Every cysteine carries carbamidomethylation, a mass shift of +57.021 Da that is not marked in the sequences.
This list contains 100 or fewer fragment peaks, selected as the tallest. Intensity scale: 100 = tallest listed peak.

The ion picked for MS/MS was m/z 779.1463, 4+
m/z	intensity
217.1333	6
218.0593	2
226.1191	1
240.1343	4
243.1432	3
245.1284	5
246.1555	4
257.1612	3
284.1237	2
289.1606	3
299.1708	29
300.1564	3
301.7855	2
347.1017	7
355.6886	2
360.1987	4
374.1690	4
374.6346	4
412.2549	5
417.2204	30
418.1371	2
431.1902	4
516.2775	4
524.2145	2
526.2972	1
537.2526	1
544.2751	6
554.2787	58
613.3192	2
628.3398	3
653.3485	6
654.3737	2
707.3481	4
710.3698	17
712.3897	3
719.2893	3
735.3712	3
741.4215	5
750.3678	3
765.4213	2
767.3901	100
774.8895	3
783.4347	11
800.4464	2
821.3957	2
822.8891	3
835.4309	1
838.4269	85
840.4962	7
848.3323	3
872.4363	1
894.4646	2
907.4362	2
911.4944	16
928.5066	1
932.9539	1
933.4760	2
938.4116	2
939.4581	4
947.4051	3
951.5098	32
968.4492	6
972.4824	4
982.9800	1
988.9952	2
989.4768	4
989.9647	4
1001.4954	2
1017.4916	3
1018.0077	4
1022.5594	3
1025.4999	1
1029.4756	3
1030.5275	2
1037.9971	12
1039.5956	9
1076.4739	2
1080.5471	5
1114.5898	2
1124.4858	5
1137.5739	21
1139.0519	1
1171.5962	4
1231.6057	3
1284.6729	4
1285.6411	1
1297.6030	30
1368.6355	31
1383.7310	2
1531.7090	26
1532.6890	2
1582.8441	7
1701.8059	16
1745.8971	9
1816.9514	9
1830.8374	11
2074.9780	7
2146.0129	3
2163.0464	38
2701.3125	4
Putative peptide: AQVLNKEQKPFEGLYACGELAGGVHGANR (prob. 99%)
Modified residues: only the fixed ones
Formula: C135H213N41O42S
Bonds covered: 24 of 28
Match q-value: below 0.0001
Source protein: fumarate reductase (NADH) (SMACR_05782, A0A8S8ZKZ3)
Residues: 411-439
Observed mass: 3112.556 Da
What each peak is: 217.1333 (int. PF-CO); 218.0593 (int. CG); 243.1432 (int. NK); 245.1284 (int. PF); 257.1612 (int. QK); 289.1606 (y(2)); 299.1708 (b(3)); 300.1564 (int. EGL); 347.1017 (int. CGE); 355.6886 (y(7)²⁺); 360.1987 (y(3)); 374.1690 (int. PFE); 412.2549 (b(4)); 417.2204 (y(4)); 418.1371 (int. ACGE); 431.1902 (int. PFEG); 526.2972 (b(5)); 537.2526 (y(5)-NH3); 544.2751 (int. PFEGL); 554.2787 (y(5)); 653.3485 (y(6)); 710.3698 (y(7)); 750.3678 (y(8)-NH3); 765.4213 (b(7)-H2O); 767.3901 (y(8)); 774.8895 (parent-NH3⁴⁺); 783.4347 (b(7)); 821.3957 (y(9)-NH3); 822.8891 (y(16)²⁺); 838.4269 (y(9)); 894.4646 (b(8)-NH3); 911.4944 (b(8)); 951.5098 (y(10)); 988.9952 (b(17)²⁺); 989.4768 (y(19)²⁺); 1017.4916 (b(18)²⁺); 1022.5594 (b(9)-NH3); 1029.4756 (y(20)-NH3²⁺); 1037.9971 (y(20)²⁺); 1039.5956 (b(9)); 1080.5471 (y(11)); 1137.5739 (y(12)); 1285.6411 (y(24)-H2O²⁺); 1297.6030 (y(13)); 1368.6355 (y(14)); 1531.7090 (y(15)); 1582.8441 (b(14)); 1701.8059 (y(17)); 1745.8971 (b(15)); 1816.9514 (b(16)); 1830.8374 (y(18)); 2074.9780 (y(20)); 2146.0129 (b(19)-NH3); 2163.0464 (b(19))

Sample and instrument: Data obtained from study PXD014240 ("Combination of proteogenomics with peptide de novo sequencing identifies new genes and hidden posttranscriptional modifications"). The sample originates from Sordaria macrospora. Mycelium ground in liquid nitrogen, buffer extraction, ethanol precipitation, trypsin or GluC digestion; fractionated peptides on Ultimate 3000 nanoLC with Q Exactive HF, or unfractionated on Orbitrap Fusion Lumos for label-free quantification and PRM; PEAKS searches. Recorded for this sample: strain: R19027 (wild type); genotype: wild type; genome: PRJNA391581; material: mycelium; time: 7 days; medium: BMM liquid medium; method: trypsin digestion, pH 8. Proteolytic enzyme: trypsin.